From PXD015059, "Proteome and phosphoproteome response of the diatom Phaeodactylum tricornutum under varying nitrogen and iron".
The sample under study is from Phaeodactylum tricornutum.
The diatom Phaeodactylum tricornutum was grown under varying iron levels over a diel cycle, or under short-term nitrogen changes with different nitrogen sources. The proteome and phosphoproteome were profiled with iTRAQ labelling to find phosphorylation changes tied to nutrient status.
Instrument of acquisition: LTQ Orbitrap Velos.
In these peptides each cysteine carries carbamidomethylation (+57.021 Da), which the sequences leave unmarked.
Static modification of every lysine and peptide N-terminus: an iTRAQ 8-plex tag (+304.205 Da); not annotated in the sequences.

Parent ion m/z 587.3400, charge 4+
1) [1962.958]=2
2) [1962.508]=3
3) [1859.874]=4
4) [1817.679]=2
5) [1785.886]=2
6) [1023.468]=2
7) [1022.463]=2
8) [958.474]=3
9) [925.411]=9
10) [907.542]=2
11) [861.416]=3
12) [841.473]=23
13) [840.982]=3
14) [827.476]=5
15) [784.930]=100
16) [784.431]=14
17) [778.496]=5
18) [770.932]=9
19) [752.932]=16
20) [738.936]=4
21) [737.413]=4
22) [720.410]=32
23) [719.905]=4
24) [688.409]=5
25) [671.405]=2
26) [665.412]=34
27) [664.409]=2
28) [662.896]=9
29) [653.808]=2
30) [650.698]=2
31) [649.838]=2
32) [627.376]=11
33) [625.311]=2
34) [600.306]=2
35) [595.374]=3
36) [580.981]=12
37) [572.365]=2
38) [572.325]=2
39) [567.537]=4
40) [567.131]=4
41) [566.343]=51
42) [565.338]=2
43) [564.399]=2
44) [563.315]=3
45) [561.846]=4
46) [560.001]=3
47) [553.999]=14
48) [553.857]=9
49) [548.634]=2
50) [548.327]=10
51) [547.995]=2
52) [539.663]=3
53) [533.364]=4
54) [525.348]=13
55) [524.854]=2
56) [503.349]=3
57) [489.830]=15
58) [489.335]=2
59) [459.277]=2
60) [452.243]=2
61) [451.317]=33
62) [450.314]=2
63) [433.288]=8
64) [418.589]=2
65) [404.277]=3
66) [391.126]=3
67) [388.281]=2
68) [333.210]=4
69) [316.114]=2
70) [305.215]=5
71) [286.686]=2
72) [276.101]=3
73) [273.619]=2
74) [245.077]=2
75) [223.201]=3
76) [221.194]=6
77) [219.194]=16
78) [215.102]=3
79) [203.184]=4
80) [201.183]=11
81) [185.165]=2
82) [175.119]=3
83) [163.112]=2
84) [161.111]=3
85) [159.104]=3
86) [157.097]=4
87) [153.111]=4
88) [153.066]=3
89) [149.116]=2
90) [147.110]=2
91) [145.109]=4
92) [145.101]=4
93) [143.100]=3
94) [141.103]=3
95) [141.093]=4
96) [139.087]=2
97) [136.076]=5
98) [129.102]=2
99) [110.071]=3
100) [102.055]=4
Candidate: QKLAGM(ox)ADEIVDK (99%)
Intensity explained: 55%
Bond coverage: 10 of 12
Observed mass: 2345.331 Da
Order not fixed by the main ion series: Q1-L3
Identified fragments: y1+ 451.317, y2+ 566.343, y3+ 665.412, y3++ 333.210, y4+ 778.496, y5+ 907.542, b3++ 489.830, b4++ 525.348, b5++ 553.857, b6++ 627.376, b7++ 662.896, b8++ 720.410, b9++ 784.930, b10++ 841.473, y2-H2O+ 548.327, int(VD) 215.102, int(DE) 245.077, int(AGM(ox)) 276.101, int(ADE) 316.114, int(GM(ox)AD) 391.126, imm E 102.055, cleaved tag 305.215